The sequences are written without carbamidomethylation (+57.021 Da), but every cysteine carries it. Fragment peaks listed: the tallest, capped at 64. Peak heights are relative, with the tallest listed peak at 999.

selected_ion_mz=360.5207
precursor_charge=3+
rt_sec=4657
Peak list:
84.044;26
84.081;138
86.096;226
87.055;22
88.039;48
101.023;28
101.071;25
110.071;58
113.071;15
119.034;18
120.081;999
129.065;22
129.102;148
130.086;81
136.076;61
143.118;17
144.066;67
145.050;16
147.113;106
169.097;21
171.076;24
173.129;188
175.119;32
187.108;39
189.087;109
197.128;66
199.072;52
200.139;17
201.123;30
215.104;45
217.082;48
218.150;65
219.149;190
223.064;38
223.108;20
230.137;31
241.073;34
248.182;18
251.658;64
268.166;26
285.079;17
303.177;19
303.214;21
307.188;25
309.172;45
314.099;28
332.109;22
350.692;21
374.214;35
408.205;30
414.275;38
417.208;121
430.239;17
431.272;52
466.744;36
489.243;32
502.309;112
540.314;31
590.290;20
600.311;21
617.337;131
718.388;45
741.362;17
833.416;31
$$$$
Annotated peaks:
y1 +K	147.113
y2 +R	303.214
y3 +Q	431.272
y4 +A	502.309
y4++	251.658
y5 +D	617.337
y5++	309.172
y6 +T	718.388
y7 +D	833.416
y7++	417.208
y8++ +V	466.744
y1-H2O	129.102
y1-NH3	130.086
y5-NH3	600.311
y6-H2O++	350.692
y7-H2O++	408.205
a2	219.149
internal VD-CO	187.108
internal DT-CO	189.087
internal DT-H2O	199.072
internal VD	215.104
internal DT	217.082
internal DTD-H2O	314.099
internal DTD	332.109
immonium Q-NH3	84.044
immonium K-NH3	84.081
immonium D	88.039
immonium Q	101.071
immonium F	120.081
Candidate sequences:
- FVDTDAQRK - 99%
Elemental formula: C46H74N14O16
Mass error: -0.4 ppm
Explained intensity: 67%
Bond coverage: 8 of 8
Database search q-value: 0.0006
Residues the ladder does not order: none

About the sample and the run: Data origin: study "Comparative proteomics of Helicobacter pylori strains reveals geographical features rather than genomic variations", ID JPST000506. The sample: organism: Helicobacter pylori. Cleaved with trypsin.